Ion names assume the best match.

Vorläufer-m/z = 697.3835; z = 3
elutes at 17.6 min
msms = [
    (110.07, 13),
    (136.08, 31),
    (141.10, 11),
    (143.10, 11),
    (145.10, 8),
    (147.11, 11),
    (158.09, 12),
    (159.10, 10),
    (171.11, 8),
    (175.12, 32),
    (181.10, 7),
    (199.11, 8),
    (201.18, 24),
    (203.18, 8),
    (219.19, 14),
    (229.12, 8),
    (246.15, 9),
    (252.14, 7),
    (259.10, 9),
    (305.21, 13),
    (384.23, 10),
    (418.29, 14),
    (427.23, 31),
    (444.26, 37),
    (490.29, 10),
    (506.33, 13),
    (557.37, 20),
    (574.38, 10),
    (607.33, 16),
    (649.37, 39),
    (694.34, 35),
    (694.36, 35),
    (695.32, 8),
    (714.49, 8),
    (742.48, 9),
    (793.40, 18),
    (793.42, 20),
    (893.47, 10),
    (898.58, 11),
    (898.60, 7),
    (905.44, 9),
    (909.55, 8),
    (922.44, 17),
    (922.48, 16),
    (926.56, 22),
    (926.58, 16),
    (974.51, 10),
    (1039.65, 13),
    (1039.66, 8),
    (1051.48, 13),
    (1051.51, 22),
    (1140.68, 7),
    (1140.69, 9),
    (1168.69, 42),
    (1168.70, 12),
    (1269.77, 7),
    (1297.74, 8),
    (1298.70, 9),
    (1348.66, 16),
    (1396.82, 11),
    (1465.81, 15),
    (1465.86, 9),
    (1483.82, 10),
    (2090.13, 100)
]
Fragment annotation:
| m/z | ion |
|---|---|
| 649.37 | b9(2+) |
| 444.26 | y4 |
| 694.34 | y6 |
| 175.12 | y1 |
| 427.23 | y4-17 |
| 136.08 | Y immonium |
| 1051.51 | y9 |
| 557.37 | b2-17 |
| 793.42 | y7 |
| 926.58 | b6 |
| 1348.66 | y12 |
| 607.33 | y5 |
| 1465.81 | b11-18 |
| 418.29 | b1 |
| 305.21 | cleaved tag |
| 158.09 | y1-17 |
| 1168.70 | b8 |
| 1396.82 | b10 |
| 898.58 | a6 |
| 1483.82 | b11 |
| 742.48 | b4 |
| 905.44 | y8-17 |
| 171.11 | PT-28 internal |
| 199.11 | PT internal |
| 909.55 | b6-17 |
| 714.49 | a4 |
| 1039.66 | b7 |
| 1297.74 | b9 |
| 181.10 | PT-18 internal |
Matches:
* (itraq8)-LRPAPSLEEVSYPTAR (prob. 99%)
PTMs: an iTRAQ 8-plex tag on the N-terminus
Molecular formula: C86[13C]7H152N25[15N]O28
Theoretical neutral mass: 2089.1475 Da
Precursor mass error: -9.0 ppm
Intensity explained: 47%

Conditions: Sample from Arachis hypogaea. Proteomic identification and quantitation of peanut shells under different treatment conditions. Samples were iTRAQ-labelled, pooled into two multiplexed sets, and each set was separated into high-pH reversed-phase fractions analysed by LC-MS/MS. The enzyme used for digestion was trypsin. Instrument = TripleTOF 5600.